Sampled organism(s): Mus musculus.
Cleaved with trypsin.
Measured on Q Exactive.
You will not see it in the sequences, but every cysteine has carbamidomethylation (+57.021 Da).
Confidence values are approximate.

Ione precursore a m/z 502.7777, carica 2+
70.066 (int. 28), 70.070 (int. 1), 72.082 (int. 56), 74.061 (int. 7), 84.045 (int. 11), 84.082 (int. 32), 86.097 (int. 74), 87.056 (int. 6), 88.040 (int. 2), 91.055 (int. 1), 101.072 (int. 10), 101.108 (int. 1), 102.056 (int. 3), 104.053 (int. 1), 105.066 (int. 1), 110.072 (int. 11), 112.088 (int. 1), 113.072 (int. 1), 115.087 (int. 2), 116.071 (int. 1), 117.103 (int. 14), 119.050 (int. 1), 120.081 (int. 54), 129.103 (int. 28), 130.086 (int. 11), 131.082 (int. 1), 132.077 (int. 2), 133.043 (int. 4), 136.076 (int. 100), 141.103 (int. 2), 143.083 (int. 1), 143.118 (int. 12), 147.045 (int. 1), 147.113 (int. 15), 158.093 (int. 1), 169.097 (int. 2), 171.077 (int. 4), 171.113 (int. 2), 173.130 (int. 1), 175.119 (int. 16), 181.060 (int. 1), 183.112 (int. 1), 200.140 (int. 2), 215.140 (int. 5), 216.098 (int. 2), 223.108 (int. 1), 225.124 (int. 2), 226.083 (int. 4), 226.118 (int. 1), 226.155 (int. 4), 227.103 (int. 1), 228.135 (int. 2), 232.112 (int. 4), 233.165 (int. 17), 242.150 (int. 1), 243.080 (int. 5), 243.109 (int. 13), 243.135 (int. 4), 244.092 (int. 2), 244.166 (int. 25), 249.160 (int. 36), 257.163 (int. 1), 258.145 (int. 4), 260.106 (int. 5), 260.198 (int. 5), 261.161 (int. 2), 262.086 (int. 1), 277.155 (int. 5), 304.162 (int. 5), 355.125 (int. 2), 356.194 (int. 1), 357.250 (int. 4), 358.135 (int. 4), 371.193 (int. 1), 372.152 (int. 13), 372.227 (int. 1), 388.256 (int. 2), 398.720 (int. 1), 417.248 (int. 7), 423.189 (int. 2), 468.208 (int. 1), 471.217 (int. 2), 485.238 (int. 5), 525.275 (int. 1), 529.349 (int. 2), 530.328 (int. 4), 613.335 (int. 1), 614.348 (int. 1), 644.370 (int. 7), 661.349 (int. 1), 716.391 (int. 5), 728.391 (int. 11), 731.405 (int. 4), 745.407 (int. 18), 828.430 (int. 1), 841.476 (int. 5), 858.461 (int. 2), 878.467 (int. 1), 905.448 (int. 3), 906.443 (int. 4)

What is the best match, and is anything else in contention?
YLNQELPK
Certainty: near certain

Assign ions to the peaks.
| m/z | ion |
|---|---|
| 136.076 | immonium Y |
| 86.097 | immonium L/I |
| 249.160 | a2 |
| 84.082 | immonium K-NH3 |
| 70.066 | immonium P |
| 129.103 | y1-H2O |
| 244.166 | y2 |
| 147.113 | y1 |
| 372.152 | internal-NQE |
| 728.391 | y6 |
| 84.045 | immonium E-H2O |
| 130.086 | y1-NH3 |
| 101.072 | immonium Q |
| 87.056 | immonium N |
| 277.155 | b2 |
| 841.476 | y7 |
| 485.238 | internal-LNQE |
| 357.250 | y3 |
| 226.155 | y2-H2O |
| 102.056 | immonium E |
| 356.194 | internal-LNQ |
| 614.348 | y5 |
| 371.193 | internal-QEL |
| 101.108 | immonium K |
Probably mixed in: VCTNIIER, charge 2, m/z 502.76; its peaks: y1 175.119, b2 260.106, y2 304.162, y3 417.248, y4 530.328, y5 644.370, y7 905.448